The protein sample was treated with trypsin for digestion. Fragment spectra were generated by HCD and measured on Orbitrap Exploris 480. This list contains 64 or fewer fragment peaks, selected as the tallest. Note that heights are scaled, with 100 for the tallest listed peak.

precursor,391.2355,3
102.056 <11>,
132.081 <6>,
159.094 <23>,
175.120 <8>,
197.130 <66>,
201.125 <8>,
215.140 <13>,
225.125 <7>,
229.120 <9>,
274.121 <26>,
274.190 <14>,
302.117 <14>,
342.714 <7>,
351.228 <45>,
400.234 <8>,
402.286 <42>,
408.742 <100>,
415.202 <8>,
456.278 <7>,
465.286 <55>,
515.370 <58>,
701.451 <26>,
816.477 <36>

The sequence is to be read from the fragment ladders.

The neutral mass of the precursor (m/z 391.2355, 3+) is 1170.685 Da.

Reading from the C-terminal end, the y series starts at water plus a proton (19.018):
y1 175.120: +156.102 = R
y2 274.190: +99.070 = V
y3 402.286: +128.096 = K
y4 515.370: +113.084 = L/I
y5 701.451: +186.081 = W
y6 816.477: +115.026 = D
Final y -> MH+: 355.21 = residues left unassigned

Partial sequence: <gap 355.21>DWLKVR. Leu and Ile weigh the same, so both are written L.

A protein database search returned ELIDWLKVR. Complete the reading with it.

Gap 355.21 -> ELI (355.211)
Calculated mass 1170.676 Da; observed 1170.685 Da.

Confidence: confident
Interpreted peaks: 102.056 is a1 | 159.094 is immonium W | 175.120 is y1 | 201.125 is int. ID-CO | 215.140 is a2 | 225.125 is b2-H2O | 229.120 is int. ID | 274.121 is int. DW-CO | 274.190 is y2 | 302.117 is int. DW | 342.714 is y5-NH3^2 | 351.228 is y5^2 | 400.234 is y6-NH3^2 | 402.286 is y3 | 408.742 is y6^2 | 415.202 is int. IDW | 456.278 is y7-H2O^2 | 465.286 is y7^2 | 515.370 is y4 | 701.451 is y5 | 816.477 is y6